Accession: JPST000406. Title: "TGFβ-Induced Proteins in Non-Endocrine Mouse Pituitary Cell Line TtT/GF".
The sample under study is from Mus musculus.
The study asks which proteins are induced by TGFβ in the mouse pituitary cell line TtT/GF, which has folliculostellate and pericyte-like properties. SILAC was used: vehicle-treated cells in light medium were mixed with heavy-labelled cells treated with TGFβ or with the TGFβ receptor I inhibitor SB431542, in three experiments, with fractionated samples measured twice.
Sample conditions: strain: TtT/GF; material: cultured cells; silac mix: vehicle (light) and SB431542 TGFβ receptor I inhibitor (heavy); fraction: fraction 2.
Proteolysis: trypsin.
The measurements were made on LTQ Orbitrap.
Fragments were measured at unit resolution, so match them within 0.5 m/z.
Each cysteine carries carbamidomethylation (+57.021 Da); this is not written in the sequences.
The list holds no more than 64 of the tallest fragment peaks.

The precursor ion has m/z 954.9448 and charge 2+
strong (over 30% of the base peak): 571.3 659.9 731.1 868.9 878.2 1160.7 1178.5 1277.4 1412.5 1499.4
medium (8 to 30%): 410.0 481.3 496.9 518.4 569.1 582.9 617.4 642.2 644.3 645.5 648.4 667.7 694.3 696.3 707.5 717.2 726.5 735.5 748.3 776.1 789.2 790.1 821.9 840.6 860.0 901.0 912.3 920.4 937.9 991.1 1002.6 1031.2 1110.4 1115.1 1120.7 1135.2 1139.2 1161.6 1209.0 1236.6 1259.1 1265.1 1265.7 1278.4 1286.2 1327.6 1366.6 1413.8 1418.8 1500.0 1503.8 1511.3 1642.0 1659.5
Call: GDPQVYEELFSYACPK(+6) (99%)
Modified residues: a heavy SILAC label on K16 | Theoretical neutral mass: 1907.8707 Da | Measured neutral mass: 1907.875 Da | Residues the ladder does not order: G1-D2, P3-Q4, P15-K16
Annotated peaks:
410.0,y3
481.3,y4
644.3,y5
731.1,y6
878.2,y7
991.1,y8
1412.5,y11
1511.3,y12
868.9,y14 2+
496.9,b5
659.9,b6
789.2,b7
1031.2,b9
1178.5,b10
1499.4,b13
1659.5,b14
642.2,b6-H2O
645.5,y5 iso1
790.1,b7 iso1